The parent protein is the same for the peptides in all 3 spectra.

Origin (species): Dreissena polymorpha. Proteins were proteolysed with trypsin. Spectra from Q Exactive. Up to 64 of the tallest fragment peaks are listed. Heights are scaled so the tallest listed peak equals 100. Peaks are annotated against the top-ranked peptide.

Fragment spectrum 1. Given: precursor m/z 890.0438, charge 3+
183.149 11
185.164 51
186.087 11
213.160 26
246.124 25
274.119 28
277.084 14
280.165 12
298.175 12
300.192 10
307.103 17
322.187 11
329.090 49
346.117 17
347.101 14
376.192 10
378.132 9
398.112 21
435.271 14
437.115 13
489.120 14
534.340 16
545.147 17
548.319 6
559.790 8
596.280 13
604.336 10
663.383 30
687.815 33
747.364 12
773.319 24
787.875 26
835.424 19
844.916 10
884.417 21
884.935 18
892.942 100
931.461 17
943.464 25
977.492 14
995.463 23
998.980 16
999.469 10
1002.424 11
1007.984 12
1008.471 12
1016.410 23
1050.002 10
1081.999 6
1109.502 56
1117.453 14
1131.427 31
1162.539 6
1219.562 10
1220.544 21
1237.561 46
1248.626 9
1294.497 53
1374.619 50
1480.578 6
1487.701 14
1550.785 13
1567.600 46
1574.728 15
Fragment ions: [(322.187, "y2"), (435.271, "y3"), (534.340, "y4"), (663.383, "y5"), (835.424, "y7"), (995.463, "y8"), (1109.502, "y9"), (1237.561, "y10"), (1374.619, "y11"), (687.815, "y11++"), (1487.701, "y12"), (1574.728, "y13"), (787.875, "y13++"), (892.942, "y15++"), (943.464, "y16++"), (1007.984, "y17++"), (347.101, "b3"), (1294.497, "b11"), (1219.562, "y10-H2O"), (1220.544, "y10-NH3"), (884.417, "y15-NH3++"), (998.980, "y17-H2O++"), (999.469, "y17-NH3++"), (329.090, "b3-H2O"), (489.120, "b4-H2O"), (185.164, "int. VL-CO"), (213.160, "int. VL"), (277.084, "int. M[+15.9949]E"), (280.165, "int. PLS-H2O"), (298.175, "int. PLS"), (378.132, "int. M[+15.9949]ET"), (437.115, "int. C[+57.0215]M[+15.9949]E"), (548.319, "int. PLSLH")]
Likeliest peptide: EGC[+57.0215]C[+57.0215]M[+15.9949]ETPLSLHQNC[+57.0215]GDEVLFR
Confidence: 99%

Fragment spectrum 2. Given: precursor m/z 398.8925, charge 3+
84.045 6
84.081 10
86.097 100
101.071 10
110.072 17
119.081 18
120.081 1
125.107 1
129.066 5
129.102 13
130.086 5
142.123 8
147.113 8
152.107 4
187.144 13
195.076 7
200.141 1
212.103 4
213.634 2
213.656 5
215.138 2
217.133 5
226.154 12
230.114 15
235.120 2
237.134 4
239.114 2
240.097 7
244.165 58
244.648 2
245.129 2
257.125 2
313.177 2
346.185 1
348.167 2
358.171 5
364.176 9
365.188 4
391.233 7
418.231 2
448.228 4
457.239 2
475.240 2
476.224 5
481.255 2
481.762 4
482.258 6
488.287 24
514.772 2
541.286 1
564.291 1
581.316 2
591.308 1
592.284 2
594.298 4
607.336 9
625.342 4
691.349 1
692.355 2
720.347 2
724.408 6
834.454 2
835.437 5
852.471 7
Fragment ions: [(147.113, "y1"), (244.165, "y2"), (391.233, "y3"), (488.287, "y4"), (244.648, "y4++"), (625.342, "y5"), (313.177, "y5++"), (724.408, "y6"), (852.471, "y7"), (215.138, "b2"), (129.102, "y1-H2O"), (130.086, "y1-NH3"), (226.154, "y2-H2O"), (835.437, "y7-NH3"), (418.231, "y7-NH3++"), (482.258, "y8-NH3++"), (187.144, "a2"), (212.103, "int. TQ-H2O"), (217.133, "int. PF-CO"), (230.114, "int. TQ"), (235.120, "int. HP"), (237.134, "int. VH"), (245.129, "int. PF"), (257.125, "int. QQ"), (358.171, "int. TQQ"), (457.239, "int. TQQV"), (481.255, "int. VHPF"), (84.045, "immonium Q-NH3"), (84.081, "immonium K-NH3"), (86.097, "immonium L/I"), (101.071, "immonium Q"), (110.072, "immonium H"), (120.081, "immonium F")]
Likeliest peptide: ITQQVHPFPK
Confidence: 99%

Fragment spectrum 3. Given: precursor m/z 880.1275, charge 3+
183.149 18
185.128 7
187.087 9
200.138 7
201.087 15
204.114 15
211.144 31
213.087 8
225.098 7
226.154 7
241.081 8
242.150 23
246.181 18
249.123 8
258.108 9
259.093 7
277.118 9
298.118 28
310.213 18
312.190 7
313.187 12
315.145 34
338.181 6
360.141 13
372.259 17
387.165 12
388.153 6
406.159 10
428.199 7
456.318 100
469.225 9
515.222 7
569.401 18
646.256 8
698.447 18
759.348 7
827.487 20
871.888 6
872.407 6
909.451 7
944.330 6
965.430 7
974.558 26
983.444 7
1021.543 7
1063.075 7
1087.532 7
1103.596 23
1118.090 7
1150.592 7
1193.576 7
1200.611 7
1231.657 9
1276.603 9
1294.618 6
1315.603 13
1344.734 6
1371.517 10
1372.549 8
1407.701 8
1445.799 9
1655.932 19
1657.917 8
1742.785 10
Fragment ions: [(246.181, "y2"), (456.318, "y4"), (569.401, "y5"), (698.447, "y6"), (827.487, "y7"), (974.558, "y8"), (1103.596, "y9"), (1231.657, "y10"), (1344.734, "y11"), (1445.799, "y12"), (1655.932, "y14"), (201.087, "b2"), (387.165, "b3"), (515.222, "b4"), (646.256, "b5"), (759.348, "b6"), (983.444, "b8"), (1193.576, "b10"), (1294.618, "b11"), (1407.701, "b12"), (1118.090, "y19-NH3++"), (965.430, "b8-H2O"), (1276.603, "b11-H2O"), (183.149, "int. PL-CO"), (211.144, "int. PL"), (225.098, "int. SH"), (241.081, "int. EE-H2O"), (242.150, "int. LQ"), (249.123, "int. EF-CO"), (258.108, "int. QE"), (259.093, "int. EE"), (277.118, "int. EF"), (310.213, "int. PLV"), (312.190, "int. PLT"), (315.145, "int. WQ"), (338.181, "int. LSH"), (388.153, "int. EFE-H2O"), (406.159, "int. EFE"), (469.225, "int. MLSH")]
Likeliest peptide: AEWQMLSHPLTLQEFEELPLVK
Confidence: 99%

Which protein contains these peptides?
Transglutaminase-like domain-containing protein (DPMN_165243, A0A9D4EVQ6).

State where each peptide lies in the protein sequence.
AEWQMLSHPLTLQEFEELPLVK (213-234), ITQQVHPFPK (1197-1206), EGCCMETPLSLHQNCGDEVLFR (1213-1234).

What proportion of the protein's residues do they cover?
54 of 1299 amino acid residues (4%).